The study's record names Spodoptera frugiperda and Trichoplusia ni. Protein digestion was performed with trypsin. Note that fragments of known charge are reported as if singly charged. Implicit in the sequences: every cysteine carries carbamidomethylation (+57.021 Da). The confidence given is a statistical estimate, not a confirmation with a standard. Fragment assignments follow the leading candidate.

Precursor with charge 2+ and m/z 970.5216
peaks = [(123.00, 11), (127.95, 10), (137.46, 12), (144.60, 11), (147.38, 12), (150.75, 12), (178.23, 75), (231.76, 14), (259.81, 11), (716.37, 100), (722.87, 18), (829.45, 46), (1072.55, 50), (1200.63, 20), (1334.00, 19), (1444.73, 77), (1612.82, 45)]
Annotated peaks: 716.37 [y7] | 829.45 [y8 +L] | 1072.55 [y10 +GW] | 1200.63 [y11 +Q] | 1444.73 [y13 +PF] | 722.87 [y13(2+)] | 1612.82 [y15 +PA]
Best match: ILTPAPFQGWLPSGTQAR (confidence 0.90)
Modifications: none | Formula: C90H138N24O24 | Theoretical neutral mass: 1939.0316 Da | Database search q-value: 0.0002 | Precursor neutral mass: 1939.029 Da